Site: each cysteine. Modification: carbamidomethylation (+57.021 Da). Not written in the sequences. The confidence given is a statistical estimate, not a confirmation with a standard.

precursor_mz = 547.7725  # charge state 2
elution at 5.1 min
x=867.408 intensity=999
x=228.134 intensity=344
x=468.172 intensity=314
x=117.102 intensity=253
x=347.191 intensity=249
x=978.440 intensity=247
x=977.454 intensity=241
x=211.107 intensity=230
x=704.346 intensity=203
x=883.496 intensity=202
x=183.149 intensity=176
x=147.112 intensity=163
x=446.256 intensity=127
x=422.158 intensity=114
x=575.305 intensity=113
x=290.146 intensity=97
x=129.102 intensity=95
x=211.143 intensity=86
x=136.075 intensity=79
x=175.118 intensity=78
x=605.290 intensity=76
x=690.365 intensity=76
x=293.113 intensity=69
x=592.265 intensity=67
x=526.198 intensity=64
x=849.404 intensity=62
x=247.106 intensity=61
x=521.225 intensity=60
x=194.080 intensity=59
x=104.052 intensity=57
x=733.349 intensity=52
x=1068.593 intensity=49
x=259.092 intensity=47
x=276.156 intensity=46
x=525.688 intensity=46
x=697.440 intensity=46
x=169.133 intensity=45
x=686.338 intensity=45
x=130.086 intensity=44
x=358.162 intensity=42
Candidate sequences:
#1 VQYEEVAEK - 99%
Mods: none
Calculated monoisotopic mass: 1093.5292 Da
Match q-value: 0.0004
Assigned peaks:
- 147.112: y1
- 276.156: y2
- 347.191: y3
- 446.256: y4
- 575.305: y5
- 704.346: y6
- 867.408: y7
- 228.134: b2
- 129.102: y1-18
- 130.086: y1-17
- 686.338: y6-18
- 849.404: y7-18
- 977.454: y8-18
- 978.440: y8-17
- 211.107: b2-17
- 259.092: internal-EE
- 293.113: internal-YE
- 358.162: internal-EEV
- 422.158: internal-YEE
- 521.225: internal-YEEV
- 136.075: imm(Y)

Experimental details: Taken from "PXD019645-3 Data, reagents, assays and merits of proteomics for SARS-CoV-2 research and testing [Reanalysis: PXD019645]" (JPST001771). The proteins underwent trypsin digestion. For these measurements the instrument was Orbitrap Fusion Lumos.